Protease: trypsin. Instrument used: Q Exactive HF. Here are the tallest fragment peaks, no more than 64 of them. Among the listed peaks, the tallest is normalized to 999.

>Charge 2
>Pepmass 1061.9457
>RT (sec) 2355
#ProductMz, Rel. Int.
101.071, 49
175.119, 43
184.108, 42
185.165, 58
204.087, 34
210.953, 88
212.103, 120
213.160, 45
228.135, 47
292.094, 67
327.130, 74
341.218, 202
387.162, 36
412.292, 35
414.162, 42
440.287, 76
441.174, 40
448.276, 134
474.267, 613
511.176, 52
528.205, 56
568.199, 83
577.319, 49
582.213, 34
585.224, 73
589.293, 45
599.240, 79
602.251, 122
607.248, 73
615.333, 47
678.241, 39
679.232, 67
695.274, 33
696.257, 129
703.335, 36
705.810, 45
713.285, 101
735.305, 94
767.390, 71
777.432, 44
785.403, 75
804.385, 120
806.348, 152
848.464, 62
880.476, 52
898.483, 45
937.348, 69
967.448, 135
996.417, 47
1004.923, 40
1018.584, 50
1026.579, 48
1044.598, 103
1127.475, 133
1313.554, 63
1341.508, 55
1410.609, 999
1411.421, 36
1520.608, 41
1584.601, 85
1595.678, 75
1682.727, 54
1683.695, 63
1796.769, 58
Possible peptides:
* NPDNSGQPWC(cam)YTNDPTTR [near certain]
Mods: carbamidomethylation on C10 | Intensity explained: 60% | Backbone bonds with an ion: 15 of 17 | Precursor neutral mass: 2121.877 Da | Order not fixed by the main ion series: P15-T17
What each peak is: 1410.609 y(11) | 474.267 y(4) | 967.448 y(8) | 1127.475 y(9) | 696.257 b(7)-NH3 | 212.103 b(2) | 804.385 y(7) | 713.285 b(7) | 568.199 b(6)-NH3 | 599.240 internal PDNSGQ | 1595.678 y(13) | 327.130 b(3) | 585.224 b(6) | 1313.554 y(10) | 1796.769 y(15) | 528.205 b(5) | 1682.727 y(14) | 511.176 b(5)-NH3 | 101.071 imm(Q) | 996.417 b(9) | 705.810 y(11)++ | 589.293 y(5) | 175.119 y(1) | 184.108 a(2) | 414.162 internal PDNS | 441.174 b(4) | 1004.923 y(17)++ | 703.335 y(6) | 387.162 internal NSGQ | 695.274 b(7)-H2O